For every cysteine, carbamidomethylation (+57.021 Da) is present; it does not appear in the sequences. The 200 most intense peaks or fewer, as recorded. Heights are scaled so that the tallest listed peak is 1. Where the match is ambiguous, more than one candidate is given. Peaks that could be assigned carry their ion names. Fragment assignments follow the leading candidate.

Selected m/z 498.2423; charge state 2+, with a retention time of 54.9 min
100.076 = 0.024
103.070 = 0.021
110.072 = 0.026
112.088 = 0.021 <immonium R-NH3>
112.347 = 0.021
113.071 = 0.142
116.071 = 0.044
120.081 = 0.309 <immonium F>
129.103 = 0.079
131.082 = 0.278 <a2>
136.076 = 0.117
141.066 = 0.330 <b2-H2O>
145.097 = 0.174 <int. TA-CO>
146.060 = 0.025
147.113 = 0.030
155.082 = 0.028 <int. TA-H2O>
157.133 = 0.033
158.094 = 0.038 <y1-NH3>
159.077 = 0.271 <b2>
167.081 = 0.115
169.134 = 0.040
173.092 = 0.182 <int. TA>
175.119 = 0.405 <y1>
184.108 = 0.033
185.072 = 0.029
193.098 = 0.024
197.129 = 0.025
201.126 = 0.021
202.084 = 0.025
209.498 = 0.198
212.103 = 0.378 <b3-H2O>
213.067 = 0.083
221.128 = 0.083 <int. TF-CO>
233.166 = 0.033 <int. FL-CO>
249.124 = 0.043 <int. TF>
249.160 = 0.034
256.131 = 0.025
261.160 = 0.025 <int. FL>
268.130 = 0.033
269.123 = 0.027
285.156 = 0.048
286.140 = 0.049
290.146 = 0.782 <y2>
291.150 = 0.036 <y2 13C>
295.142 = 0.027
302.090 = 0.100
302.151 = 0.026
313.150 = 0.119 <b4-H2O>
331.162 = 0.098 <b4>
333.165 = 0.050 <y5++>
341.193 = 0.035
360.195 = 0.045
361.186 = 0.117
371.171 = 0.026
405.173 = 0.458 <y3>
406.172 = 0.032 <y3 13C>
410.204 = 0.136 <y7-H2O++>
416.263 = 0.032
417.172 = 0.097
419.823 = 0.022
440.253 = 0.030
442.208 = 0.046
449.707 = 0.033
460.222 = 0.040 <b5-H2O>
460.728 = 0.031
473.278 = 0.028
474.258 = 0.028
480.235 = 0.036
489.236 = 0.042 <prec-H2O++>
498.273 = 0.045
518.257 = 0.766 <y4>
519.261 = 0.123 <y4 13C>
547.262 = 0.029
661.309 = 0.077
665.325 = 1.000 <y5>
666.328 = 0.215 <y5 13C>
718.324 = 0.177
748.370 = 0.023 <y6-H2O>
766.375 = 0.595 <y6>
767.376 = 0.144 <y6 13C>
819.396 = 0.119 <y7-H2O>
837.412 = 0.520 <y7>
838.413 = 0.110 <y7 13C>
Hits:
- GTATFLDDR, 0.99
Mods: none
Calculated mass: 994.4720 Da
Mass error: -1.9 ppm
Explained intensity: 77%
Bonds covered: 7 of 8
Protein: Pyridine nucleotide-disulfide oxidoreductase (BSQ49_09190, A0A3Q8CKN7)
Protein positions: 110-118
Organism: Liquorilactobacillus hordei
Precursor neutral mass: 994.470 Da
Stretches of unproven order: G1-T2

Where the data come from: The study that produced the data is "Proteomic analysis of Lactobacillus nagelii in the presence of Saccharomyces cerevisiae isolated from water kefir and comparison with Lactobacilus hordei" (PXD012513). Sample details: organism: Liquorilactobacillus hordei; strain: TMW 1.1822; material: whole culture cells; treatment: none (single culture); time: 10 hour; medium: water kefir medium. Protease for the digest: trypsin. Instrument = Q Exactive HF; fragmentation = HCD.